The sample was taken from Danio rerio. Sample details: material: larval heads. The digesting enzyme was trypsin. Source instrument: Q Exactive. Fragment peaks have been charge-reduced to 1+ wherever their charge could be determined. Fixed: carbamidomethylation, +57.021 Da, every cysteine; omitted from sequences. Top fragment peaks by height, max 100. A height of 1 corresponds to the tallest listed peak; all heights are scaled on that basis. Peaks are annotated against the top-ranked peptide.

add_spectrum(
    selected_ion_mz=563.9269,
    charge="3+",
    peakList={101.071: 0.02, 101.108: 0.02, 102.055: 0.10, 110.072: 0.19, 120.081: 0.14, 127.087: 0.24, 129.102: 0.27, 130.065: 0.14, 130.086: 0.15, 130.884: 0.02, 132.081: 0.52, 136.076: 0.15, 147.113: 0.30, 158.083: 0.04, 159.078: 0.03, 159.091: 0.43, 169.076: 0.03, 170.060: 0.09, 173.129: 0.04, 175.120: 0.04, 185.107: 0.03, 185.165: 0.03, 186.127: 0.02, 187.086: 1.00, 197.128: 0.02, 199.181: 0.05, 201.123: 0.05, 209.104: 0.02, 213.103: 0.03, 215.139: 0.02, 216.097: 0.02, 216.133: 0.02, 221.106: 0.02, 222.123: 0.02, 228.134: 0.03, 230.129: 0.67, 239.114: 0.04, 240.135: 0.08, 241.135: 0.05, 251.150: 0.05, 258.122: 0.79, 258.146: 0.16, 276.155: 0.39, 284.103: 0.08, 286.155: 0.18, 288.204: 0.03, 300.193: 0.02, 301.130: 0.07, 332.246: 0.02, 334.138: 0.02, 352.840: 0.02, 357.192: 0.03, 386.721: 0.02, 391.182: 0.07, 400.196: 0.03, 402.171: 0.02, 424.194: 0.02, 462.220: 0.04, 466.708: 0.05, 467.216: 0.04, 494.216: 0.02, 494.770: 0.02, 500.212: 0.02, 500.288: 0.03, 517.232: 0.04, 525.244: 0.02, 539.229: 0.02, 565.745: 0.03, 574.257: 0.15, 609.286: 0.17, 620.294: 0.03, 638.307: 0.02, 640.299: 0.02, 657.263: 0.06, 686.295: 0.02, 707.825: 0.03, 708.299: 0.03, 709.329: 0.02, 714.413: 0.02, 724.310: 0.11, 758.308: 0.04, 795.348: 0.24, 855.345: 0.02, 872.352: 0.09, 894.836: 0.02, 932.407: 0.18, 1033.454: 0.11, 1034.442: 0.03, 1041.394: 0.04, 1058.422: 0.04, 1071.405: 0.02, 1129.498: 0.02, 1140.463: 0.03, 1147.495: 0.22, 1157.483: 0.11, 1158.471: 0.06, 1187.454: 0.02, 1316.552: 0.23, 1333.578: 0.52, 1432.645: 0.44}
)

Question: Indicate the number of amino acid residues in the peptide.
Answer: 14 residues.

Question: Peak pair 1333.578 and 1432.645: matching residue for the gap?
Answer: Difference 99.067, in line with valine (V) (residue mass 99.068).

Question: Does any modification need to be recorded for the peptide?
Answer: No modifications to list.

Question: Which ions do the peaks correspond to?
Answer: 147.113 y_1, 276.155 y_2, 391.182 y_3, 462.220 y_4, 609.286 y_5, 724.310 y_6, 795.348 y_7, 932.407 y_8, 466.708 y_8(2+), 1033.454 y_9, 517.232 y_9(2+), 1147.495 y_10, 574.257 y_10(2+), 1333.578 y_11, 1432.645 y_12, 258.122 b_2, 357.192 b_3, 129.102 y_1-H2O, 130.086 y_1-NH3, 258.146 y_2-H2O, 187.086 y_3-H2O(2+), 1129.498 y_10-H2O, 565.745 y_10-NH3(2+), 1316.552 y_11-NH3, 230.129 a_2, 209.104 internal-HA, 216.097 internal-NT, 239.114 internal-TH, 286.155 internal-WV, 301.130 internal-WN, 334.138 internal-ADF, 400.196 internal-VWN, 424.194 internal-NTHA, 101.108 imm(K), 102.055 imm(E), 110.072 imm(H), 120.081 imm(F), 159.091 imm(W)

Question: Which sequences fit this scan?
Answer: AWVWNTHADFADEK [firm]

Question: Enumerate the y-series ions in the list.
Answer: y1, y2, y3, y4, y5, y6, y7, y8, y9, y10, y11 and y12.